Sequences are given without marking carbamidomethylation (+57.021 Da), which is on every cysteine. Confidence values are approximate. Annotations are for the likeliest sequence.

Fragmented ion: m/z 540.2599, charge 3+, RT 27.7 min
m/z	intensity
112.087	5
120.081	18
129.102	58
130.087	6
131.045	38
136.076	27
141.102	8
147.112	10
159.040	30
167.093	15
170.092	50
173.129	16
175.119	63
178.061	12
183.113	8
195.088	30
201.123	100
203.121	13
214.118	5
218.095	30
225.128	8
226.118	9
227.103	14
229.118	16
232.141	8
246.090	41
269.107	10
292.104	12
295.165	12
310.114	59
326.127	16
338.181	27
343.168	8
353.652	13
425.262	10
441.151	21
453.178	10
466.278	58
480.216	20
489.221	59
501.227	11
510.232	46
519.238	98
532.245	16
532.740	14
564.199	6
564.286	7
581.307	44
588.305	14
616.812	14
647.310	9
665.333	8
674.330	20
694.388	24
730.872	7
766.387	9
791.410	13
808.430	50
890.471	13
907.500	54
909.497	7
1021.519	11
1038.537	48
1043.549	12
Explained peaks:
m/z 175.12: y1 +R
m/z 338.18: y2 +Y
m/z 466.28: y3 +K
m/z 581.31: y4 +D
m/z 694.39: y5 +L
m/z 808.43: y6 +N
m/z 907.50: y7 +V
m/z 1038.54: y8 +M
m/z 588.31: y9++ +H
m/z 616.81: y10++ +G
m/z 674.33: y11++ +D
m/z 730.87: y12++ +I
m/z 159.04: b1 +(carb)-D
m/z 225.13: y3-NH3++
m/z 564.29: y4-NH3
m/z 791.41: y6-NH3
m/z 890.47: y7-NH3
m/z 1021.52: y8-NH3
m/z 665.33: y11-H2O++
m/z 131.05: a1
m/z 310.11: int. DGH
m/z 326.13: int. GHM
m/z 112.09: immonium R-NH3
m/z 136.08: immonium Y
Putative peptide: (carb)-DIDGHMVNLDKYR
Conf.: 99%
Lower-ranked matches: nothing close
Modified residues: carbamylation on the N-terminus
Molecular formula: C68H107N21O23S
Theoretical neutral mass: 1617.7569 Da
Bond coverage: 12 of 12
Species: Homo sapiens
Order taken from the database: none

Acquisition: Organism(s): Homo sapiens. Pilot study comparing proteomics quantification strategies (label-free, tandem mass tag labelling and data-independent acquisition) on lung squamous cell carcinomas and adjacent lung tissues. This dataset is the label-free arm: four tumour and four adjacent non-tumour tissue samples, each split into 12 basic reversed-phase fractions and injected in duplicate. Peptides were generated by digestion with trypsin. Fragmentation used: HCD.